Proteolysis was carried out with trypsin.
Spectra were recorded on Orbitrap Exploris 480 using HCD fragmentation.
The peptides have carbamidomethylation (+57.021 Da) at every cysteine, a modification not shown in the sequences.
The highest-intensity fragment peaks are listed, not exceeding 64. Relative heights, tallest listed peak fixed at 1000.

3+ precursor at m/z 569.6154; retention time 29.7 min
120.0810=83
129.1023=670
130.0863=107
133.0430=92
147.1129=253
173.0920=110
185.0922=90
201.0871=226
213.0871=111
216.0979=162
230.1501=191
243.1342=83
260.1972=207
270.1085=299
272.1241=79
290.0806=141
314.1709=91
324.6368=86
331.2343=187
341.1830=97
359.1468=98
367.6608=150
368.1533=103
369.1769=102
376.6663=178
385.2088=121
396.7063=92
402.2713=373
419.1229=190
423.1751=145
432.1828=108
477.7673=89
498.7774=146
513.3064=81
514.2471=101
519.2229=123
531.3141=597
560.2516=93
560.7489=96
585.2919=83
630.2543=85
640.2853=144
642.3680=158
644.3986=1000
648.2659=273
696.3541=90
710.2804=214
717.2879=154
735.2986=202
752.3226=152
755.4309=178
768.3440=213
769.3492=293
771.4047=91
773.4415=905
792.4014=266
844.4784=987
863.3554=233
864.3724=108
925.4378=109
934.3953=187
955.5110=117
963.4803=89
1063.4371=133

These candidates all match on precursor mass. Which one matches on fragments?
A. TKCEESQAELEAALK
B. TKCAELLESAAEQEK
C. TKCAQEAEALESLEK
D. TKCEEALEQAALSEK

Answer: A
b and y ion matches: 18 for A, 2 for B, 2 for C and 5 for D.

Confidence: 99%
Peak assignments: y6 (644.40); y8 (844.48); y7 (773.44); y1-H2O (129.10); y5 (531.31); y4 (402.27); b5 (648.27); y1 (147.11); b7 (863.36); internal AE (201.09); y2 (260.20); b6 (735.30); b2 (230.15); internal CEE (419.12); b8 (934.40); y3 (331.23); y7-H2O (755.43); internal SQ (216.10); b6-H2O (717.29); b7-H2O++ (423.18); internal CE (290.08); b9 (1063.44); b4 (519.22); internal LEAA (385.21); y9-NH3 (955.51); internal AE-CO (173.09); b7++ (432.18); y1-NH3 (130.09); b6++ (368.15); b6-H2O++ (359.15); immonium C(cam) (133.04); internal AEL (314.17); y9-H2O++ (477.77); b5++ (324.64); b5-H2O (630.25); internal EL (243.13); y5-H2O (513.31); internal EAA (272.12)